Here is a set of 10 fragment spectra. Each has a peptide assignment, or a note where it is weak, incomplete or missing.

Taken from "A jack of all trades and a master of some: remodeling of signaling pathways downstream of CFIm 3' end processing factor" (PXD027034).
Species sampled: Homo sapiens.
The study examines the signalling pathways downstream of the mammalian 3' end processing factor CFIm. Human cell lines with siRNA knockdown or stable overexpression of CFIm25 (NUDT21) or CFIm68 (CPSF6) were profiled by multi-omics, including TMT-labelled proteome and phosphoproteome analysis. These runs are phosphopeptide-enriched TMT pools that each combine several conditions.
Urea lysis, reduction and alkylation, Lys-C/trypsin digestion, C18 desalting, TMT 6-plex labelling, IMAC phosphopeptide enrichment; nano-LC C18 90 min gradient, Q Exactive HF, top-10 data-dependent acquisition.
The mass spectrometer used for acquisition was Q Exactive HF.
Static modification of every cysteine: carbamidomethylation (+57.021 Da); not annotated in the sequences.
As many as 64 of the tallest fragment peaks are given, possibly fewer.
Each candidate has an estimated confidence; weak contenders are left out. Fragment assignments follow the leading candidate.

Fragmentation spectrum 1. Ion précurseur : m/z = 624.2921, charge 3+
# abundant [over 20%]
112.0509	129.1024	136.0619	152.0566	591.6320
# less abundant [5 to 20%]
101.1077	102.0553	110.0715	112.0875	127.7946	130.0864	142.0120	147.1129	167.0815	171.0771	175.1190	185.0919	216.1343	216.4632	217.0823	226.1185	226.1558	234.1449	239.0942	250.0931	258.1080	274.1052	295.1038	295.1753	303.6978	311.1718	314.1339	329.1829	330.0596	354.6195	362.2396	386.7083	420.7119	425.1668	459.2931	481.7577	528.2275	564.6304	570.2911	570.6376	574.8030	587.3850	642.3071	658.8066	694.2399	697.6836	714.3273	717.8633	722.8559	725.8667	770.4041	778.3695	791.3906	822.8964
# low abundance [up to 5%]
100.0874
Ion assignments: -
Peptide call: none found

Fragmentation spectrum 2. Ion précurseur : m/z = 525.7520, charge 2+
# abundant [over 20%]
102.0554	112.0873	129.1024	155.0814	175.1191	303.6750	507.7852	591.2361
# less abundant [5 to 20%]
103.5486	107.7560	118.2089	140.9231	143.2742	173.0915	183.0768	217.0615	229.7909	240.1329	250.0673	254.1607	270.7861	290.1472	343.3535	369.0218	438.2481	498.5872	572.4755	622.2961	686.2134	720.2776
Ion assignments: -
Peptide call: no peptide assigned

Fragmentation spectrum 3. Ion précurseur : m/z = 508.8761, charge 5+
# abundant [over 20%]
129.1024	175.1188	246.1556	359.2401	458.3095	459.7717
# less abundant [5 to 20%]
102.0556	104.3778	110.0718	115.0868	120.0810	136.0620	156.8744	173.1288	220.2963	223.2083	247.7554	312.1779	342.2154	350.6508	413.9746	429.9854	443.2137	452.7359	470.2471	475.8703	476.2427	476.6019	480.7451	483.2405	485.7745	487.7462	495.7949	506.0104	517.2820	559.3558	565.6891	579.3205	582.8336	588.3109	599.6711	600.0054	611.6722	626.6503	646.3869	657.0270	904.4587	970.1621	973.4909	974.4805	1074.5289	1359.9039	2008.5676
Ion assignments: -
Peptide call: no peptide assigned

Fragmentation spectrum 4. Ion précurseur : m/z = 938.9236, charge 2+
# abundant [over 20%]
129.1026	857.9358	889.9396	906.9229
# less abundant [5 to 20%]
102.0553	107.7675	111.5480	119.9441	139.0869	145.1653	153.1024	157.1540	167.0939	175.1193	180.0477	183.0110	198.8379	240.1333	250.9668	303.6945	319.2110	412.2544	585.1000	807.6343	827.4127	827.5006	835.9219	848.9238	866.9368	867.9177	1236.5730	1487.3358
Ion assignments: -
Peptide call: no peptide assigned

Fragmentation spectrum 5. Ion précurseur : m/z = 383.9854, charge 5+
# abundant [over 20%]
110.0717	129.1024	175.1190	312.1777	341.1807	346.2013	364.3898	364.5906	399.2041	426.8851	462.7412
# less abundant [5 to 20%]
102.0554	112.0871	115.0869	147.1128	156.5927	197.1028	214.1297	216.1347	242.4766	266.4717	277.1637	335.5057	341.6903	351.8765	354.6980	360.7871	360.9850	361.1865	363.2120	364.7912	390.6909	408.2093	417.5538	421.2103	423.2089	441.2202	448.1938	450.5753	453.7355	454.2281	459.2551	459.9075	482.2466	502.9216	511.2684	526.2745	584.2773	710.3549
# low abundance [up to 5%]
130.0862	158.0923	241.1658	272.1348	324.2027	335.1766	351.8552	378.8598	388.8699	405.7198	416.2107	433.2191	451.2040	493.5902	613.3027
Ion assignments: -
Peptide call: not identified

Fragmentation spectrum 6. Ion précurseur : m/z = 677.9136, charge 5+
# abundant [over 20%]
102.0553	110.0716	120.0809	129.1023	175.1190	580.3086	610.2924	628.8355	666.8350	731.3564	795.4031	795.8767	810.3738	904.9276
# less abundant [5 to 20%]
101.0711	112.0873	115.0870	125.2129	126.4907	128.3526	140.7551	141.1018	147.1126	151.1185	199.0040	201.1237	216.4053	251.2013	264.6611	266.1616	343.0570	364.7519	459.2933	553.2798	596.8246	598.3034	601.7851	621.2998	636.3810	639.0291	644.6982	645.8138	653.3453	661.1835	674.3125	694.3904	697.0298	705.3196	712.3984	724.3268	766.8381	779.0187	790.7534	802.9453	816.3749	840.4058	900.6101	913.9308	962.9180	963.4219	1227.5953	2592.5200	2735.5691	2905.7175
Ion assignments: -
Peptide call: not identified

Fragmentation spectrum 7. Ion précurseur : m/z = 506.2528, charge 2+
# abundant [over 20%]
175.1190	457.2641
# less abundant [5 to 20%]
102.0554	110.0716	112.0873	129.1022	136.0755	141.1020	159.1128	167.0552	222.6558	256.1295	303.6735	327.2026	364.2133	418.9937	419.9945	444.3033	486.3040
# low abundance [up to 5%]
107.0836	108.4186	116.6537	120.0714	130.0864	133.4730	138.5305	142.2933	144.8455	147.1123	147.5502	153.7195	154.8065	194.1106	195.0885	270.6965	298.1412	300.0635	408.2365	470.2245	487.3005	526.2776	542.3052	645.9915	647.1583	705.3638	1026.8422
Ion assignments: -
Peptide call: unassigned

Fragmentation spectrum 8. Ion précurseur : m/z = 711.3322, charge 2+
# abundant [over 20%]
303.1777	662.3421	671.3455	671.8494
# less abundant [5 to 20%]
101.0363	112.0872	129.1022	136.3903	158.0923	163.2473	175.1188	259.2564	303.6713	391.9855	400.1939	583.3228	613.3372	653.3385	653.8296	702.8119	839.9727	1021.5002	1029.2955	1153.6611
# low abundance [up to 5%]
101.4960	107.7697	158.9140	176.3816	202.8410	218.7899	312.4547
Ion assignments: -
Peptide call: none found

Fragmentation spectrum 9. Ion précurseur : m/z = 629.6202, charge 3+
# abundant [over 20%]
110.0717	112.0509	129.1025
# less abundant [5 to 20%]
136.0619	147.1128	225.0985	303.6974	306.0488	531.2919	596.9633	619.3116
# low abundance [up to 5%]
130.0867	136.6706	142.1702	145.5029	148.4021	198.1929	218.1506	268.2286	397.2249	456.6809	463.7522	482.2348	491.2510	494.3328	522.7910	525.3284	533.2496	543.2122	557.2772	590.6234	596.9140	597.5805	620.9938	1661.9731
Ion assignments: -
Peptide call: no reliable match

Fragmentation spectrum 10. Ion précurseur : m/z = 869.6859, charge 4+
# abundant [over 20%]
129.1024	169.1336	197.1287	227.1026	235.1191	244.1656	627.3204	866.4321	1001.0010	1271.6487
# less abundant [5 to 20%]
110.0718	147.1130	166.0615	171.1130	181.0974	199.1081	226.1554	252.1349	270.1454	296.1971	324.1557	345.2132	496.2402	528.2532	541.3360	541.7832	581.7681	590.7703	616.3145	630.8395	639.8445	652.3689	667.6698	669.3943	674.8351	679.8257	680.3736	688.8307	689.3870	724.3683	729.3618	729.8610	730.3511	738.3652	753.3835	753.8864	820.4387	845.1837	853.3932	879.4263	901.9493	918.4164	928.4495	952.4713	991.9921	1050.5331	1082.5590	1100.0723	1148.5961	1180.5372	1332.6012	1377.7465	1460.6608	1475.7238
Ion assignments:
147.11: y1 +K
244.17: y2 +P
345.21: y3 +T
541.34: y5 +PV
669.39: y6 +Q
1271.65: y12
753.38: y14++ +PH
866.43: y16++ +PE
901.95: y17++ +A
952.47: y18++ +T
1001.00: y19++ +P
667.67: y19+++
1050.53: y20++ +V
1100.07: y21++ +V
1148.60: y22++ +P
853.39: b7
1180.54: b10 +TPE
590.77: b10++
688.83: b12++ +PV
1475.72: b13 +V
738.37: b13++
129.10: y1-H2O
226.16: y2-H2O
652.37: y6-NH3
991.99: y19-H2O++
528.25: b5-H3PO4
627.32: b6-H3PO4
1082.56: b10-H3PO4
541.78: b10-H3PO4++
581.77: b10-H2O++
639.84: b12-H3PO4++
679.83: b12-H2O++
1377.75: b13-H3PO4
729.36: b13-H2O++
845.18: p-H3PO4++++
169.13: PV-CO internal
171.11: TP-CO internal
181.10: TP-H2O internal
197.13: PV internal
199.11: TP internal
227.10: PE internal
235.12: PH internal
252.13: PTA-H2O internal
270.15: PTA internal
296.20: PVV internal
324.16: PEP internal
496.24: PTAPE internal
110.07: imm H
729.86: b13-H2O++ M+1
730.35: b13-H2O++ M+2
753.89: y14++ M+1
Peptide call: TNRSS(ph)VKTPEPVVPTAPEPHPTTSTDQPVTPK (uncertain); or TNRS(ph)SVKTPEPVVPTAPEPHPTTSTDQPVTPK (outside chance); or T(ph)NRSSVKTPEPVVPTAPEPHPTTSTDQPVTPK (outside chance)
Positional isomers that this scan does not fully resolve.